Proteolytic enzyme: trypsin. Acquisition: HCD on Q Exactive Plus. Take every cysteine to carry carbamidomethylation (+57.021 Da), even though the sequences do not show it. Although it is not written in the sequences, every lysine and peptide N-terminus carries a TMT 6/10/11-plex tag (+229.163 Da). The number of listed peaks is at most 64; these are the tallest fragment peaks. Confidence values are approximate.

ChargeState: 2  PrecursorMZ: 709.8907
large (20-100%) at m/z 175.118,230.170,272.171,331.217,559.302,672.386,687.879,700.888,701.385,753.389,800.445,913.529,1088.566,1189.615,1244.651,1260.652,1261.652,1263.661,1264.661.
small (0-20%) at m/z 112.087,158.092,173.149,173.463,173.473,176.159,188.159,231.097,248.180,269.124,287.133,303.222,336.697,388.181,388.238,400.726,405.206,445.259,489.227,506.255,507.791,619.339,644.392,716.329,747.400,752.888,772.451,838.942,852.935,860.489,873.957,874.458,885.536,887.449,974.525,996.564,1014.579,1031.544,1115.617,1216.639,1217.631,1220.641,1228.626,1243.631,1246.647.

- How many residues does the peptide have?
  Its length is 11 residues.

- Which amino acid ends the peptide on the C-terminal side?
  Arginine, symbol R.

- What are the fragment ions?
  b6 (800.445), y1 (175.118), tag ion (230.170), parent-H2O++ M+1 (701.385), b4 (559.302), y10 (1088.566), parent-H2O++ (700.888), b7 (913.529), b5 (672.386), b1 (331.217), b8 (1014.579), a5 (644.392), y3-NH3 (388.181), a1 (303.222), y6 (747.400), y9 (1031.544), y5 (619.339), y2-NH3 (287.133), y4 (506.255), y7 (860.489), a6 (772.451), b9 (1115.617), y4-NH3 (489.227), y1-NH3 (158.092), a7 (885.536), y8 (974.525), internal-TE (231.097), b2 (388.238), y3 (405.206), b3 (445.259), R-NH3 immonium (112.087), b8-H2O (996.564)

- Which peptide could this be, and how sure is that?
  * TGGNIQLTTER	99%

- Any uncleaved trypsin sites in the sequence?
  There are none.

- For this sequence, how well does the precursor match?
  Computed m/z 709.8937, giving -4.2 ppm error.

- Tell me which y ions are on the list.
  y1, y3, y4, y5, y6, y7, y8, y9 and y10.